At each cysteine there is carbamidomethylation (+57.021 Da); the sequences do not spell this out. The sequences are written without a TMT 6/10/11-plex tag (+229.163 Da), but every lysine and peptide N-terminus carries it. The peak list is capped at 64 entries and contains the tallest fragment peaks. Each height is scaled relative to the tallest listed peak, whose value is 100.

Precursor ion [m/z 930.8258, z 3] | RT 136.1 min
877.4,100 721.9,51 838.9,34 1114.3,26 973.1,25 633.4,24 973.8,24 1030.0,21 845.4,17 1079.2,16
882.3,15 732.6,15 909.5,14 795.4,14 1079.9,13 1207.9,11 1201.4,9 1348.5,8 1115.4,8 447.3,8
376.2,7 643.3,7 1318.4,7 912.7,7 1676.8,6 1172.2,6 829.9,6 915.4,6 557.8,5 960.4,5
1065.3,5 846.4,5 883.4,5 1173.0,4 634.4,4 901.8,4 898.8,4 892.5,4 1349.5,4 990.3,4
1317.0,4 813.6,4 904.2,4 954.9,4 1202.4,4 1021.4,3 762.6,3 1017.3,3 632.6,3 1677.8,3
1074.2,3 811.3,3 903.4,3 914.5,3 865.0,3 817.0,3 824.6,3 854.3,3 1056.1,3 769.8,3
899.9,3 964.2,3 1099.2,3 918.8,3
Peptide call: RSVAPAAPTSCDFSPGDLVWAK
Confidence: near certain, 99%
PTMs: only the fixed ones | Source protein: DNA mismatch repair protein Msh6 (MSH6, P52701) | Protein positions: 78-99 | Observed mass: 2789.456 Da
Assigned peaks: 721.9 = b12 2+ | 838.9 = b14 2+ | 1114.3 = y8 | 633.4 = y3 | 973.8 = b17 2+ | 1030.0 = b18 2+ | 845.4 = y5 | 882.3 = b7 | 732.6 = y11 2+ or y4 | 795.4 = b13 2+ | 1207.9 = b21 2+ | 1201.4 = y9 | 1348.5 = y10 | 1115.4 = y8 13C | 447.3 = y2 | 376.2 = y1 | 643.3 = b4 | 1676.8 = b14 | 829.9 = b14-H2O 2+ | 557.8 = y8 2+ | 960.4 = y6 | 846.4 = y5 13C | 883.4 = b7 13C | 634.4 = y3 13C | 1349.5 = y10 13C | 954.9 = y15 2+ | 1202.4 = y9 13C | 1677.8 = b14 13C | 811.3 = b6

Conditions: Species: Homo sapiens. Cells and islets lysed, FASP digestion, TMT 11-plex labelling, offline basic pH reversed-phase fractionation into 12 fractions; nanoLC (Accucore C18, 2.5 h gradient) on Orbitrap Fusion with multi-notch SPS-MS3 quantification. Experimental condition: run type: fraction series; material: hiPSC-derived pancreatic endocrine cells and adult pancreatic islets (mixed in TMT pool); extract: basic pH reversed-phase peptide fraction. Cleavage enzyme: trypsin. Measured on Orbitrap Fusion (CID). The fragment scans are low resolution (about ±0.5 m/z).